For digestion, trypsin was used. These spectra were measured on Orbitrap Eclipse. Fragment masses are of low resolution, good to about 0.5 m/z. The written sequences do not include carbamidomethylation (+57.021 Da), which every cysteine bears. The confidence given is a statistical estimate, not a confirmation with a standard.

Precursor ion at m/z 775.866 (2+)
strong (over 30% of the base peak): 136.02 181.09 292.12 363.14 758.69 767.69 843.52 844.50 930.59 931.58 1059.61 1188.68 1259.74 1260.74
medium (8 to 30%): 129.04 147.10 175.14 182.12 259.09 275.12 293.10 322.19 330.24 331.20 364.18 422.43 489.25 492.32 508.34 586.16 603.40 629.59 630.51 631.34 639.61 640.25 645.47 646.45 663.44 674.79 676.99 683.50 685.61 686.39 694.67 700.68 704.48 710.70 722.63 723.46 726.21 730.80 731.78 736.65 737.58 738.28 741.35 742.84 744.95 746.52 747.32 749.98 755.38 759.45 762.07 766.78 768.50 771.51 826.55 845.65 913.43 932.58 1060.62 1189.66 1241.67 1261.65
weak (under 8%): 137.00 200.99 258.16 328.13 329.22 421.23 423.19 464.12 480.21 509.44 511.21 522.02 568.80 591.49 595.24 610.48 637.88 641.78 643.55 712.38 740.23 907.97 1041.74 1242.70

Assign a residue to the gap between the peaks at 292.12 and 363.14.
Between the peaks lies a gap of 71.02, matching alanine (A), for which the residue mass is 71.04.

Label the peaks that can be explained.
{"175.14": "y(1)", "275.12": "b(2)-NH3", "292.12": "b(2)", "322.19": "y(2)", "363.14": "b(3)", "421.23": "y(3)", "422.43": "y(7)++", "492.32": "b(4)", "508.34": "y(4)", "509.44": "y(4) M+1", "603.40": "b(5)-H2O", "630.51": "y(11)++", "645.47": "y(5)", "746.52": "y(6)", "747.32": "y(6) M+1", "766.78": "parent-H2O++", "843.52": "y(7)", "844.50": "y(7) M+1", "930.59": "y(8)", "931.58": "y(8) M+1", "1059.61": "y(9)", "1060.62": "y(9) M+1", "1188.68": "y(10)", "1189.66": "y(10) M+1", "1241.67": "y(11)-H2O", "1259.74": "y(11)", "1260.74": "y(11) M+1"}

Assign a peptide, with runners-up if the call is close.
YQAEESPTHSVFR
Reliability: 99%
Close rivals: none

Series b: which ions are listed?
b2, b3 and b4.

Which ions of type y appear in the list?
y1, y2, y3, y4, y5, y6, y7, y8, y9, y10 and y11.

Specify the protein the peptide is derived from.
Uncharacterized protein (TGRH88_044350, A0A7J6K0N4), residues 425 to 437.